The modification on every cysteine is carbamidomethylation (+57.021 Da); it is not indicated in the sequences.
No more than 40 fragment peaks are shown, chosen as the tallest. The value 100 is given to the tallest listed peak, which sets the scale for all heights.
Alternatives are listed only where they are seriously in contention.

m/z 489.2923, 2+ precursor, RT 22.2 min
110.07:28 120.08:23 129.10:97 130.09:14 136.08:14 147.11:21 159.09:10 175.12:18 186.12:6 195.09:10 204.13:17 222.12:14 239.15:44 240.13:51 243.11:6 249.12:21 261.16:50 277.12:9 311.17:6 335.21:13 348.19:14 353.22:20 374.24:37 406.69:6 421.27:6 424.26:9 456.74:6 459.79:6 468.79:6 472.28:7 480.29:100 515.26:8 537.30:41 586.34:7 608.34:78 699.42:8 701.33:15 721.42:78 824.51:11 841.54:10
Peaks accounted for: [(147.11, "y1 +K"), (204.13, "y2 +G"), (261.16, "y3 +G"), (374.24, "y4 +L"), (537.30, "y5 +Y"), (608.34, "y6 +A"), (721.42, "y7 +I"), (129.10, "y1-H2O"), (130.09, "y1-NH3"), (186.12, "y2-H2O"), (239.15, "b2-H2O"), (240.13, "b2-NH3"), (353.22, "b3-NH3"), (424.26, "b4-NH3"), (586.34, "b5-H2O"), (699.42, "b6-H2O"), (480.29, "precursor-H2O 2+"), (348.19, "internal IAY"), (136.08, "imm. Y")]
Candidates:
  QKIAYLGGK | 0.99
Modifications: none
Molecular formula: C45H76N12O12
Theoretical neutral mass: 976.5706 Da
Intensity explained: 75%
Backbone bonds with an ion: 7 of 8

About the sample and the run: Sample details: run type: standard. Precursors were fragmented using HCD. Source: synthetic peptides.